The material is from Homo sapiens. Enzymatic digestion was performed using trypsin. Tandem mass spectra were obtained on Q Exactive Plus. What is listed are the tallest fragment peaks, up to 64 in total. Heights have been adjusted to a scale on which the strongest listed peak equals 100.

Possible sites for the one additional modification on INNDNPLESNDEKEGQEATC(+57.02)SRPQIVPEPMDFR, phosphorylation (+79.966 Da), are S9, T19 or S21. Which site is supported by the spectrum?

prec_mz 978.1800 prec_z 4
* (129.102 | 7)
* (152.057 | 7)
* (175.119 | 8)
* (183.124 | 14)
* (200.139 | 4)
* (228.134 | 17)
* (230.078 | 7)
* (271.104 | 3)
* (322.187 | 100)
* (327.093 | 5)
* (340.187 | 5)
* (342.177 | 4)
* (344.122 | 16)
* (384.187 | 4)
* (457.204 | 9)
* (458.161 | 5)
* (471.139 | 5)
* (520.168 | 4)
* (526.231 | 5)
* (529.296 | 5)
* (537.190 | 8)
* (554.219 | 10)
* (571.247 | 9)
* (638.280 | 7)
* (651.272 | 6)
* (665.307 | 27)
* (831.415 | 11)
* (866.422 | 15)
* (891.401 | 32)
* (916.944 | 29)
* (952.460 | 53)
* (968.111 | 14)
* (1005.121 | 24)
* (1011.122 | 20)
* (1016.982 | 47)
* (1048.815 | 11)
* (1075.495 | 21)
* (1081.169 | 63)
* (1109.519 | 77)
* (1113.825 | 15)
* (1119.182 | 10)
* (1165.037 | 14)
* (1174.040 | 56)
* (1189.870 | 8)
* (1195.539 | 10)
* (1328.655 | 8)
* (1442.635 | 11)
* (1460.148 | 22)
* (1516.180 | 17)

The peptide is INNDNPLES(+79.97)NDEKEGQEATC(+57.02)SRPQIVPEPMDFR; the site is S9. Ion(s) y16++ at 952.460, y19++ at 1109.519 and y20++ at 1174.040: match for S9, no match for T19. The site that agrees with y16++ at 952.460, y19++ at 1109.519 and y20++ at 1174.040 is S9 and not S21.

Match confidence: very strong, 99%
Assignments:
y1: 175.119
y2: 322.187
y5: 665.307
y7: 891.401
y11: 1328.655
y14++: 866.422
y15++: 916.944
y16++: 952.460
y17++: 1016.982
y19++: 1109.519
y20++: 1174.040
y28+++: 1113.825
b2: 228.134
b3: 342.177
b4: 457.204
b5: 571.247
y20-H2O++: 1165.037
y26-H3PO4++: 1516.180
b5-NH3: 554.219
b6-NH3: 651.272
a2: 200.139
int(ND): 230.078
int(PLE): 340.187
int(NND): 344.122
int(NNDN): 458.161